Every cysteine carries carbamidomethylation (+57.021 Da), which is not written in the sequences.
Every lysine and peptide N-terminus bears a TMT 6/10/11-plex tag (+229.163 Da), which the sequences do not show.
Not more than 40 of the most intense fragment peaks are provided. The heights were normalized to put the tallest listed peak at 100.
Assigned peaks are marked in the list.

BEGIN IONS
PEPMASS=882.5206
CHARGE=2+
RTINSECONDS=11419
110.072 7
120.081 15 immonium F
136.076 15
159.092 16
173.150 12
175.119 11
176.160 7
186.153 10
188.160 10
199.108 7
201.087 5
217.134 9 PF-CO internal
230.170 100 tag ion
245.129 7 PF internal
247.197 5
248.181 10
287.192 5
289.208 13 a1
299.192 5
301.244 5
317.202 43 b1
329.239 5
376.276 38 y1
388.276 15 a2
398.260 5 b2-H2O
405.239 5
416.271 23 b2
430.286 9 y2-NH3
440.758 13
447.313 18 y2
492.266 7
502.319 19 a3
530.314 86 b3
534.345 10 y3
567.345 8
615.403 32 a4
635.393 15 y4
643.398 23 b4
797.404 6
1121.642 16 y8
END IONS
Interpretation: SVNIPFLETSAK
Chance of being right: 0.99
Chemical formula: C75[13C]8H136N16[15N]2O23 | Theoretical neutral mass: 1763.0235 Da | Mass error: +1.8 ppm | Cleavage: one end was not made by the enzyme | Residues the ladder does not order: P5-E8

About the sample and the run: The sample material stems from Emiliania huxleyi. Protease: trypsin. Run on Q Exactive HF, fragmented with HCD.